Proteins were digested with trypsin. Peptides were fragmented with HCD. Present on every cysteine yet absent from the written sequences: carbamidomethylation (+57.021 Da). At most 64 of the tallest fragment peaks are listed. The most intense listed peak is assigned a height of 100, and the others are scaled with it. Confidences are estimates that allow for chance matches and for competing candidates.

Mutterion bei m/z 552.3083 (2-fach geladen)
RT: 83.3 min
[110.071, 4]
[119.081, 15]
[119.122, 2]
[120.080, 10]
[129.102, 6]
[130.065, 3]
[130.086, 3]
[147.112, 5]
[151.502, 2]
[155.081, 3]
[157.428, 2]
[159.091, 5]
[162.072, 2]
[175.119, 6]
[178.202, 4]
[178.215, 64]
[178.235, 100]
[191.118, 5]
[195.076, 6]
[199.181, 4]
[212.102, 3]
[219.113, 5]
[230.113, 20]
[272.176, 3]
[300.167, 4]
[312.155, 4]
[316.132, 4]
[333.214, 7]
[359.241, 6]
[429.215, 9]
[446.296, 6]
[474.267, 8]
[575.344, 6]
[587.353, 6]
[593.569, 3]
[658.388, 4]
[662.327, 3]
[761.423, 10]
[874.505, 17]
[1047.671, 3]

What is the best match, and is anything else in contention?
TQLWELSVK (prob. 0.99)

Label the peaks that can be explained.
129.102 = y1-H2O, 130.086 = y1-NH3, 147.112 = y1, 159.091 = W immonium, 212.102 = b2-H2O, 230.113 = b2, 333.214 = y3, 429.215 = internal LWE, 446.296 = y4, 575.344 = y5, 761.423 = y6, 874.505 = y7

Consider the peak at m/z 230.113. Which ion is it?
The signal at m/z 230.113 corresponds to b2, namely the first 2 residues (TQ), charge 1+.

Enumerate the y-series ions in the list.
y1, y3, y4, y5, y6 and y7.

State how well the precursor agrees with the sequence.
Computed m/z 552.3084, giving -0.2 ppm error.

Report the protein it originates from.
rRNA biogenesis protein RRP5 (RRP5, F4J8K6), residues 1121 to 1129; it is shared, with other genes numbering 4.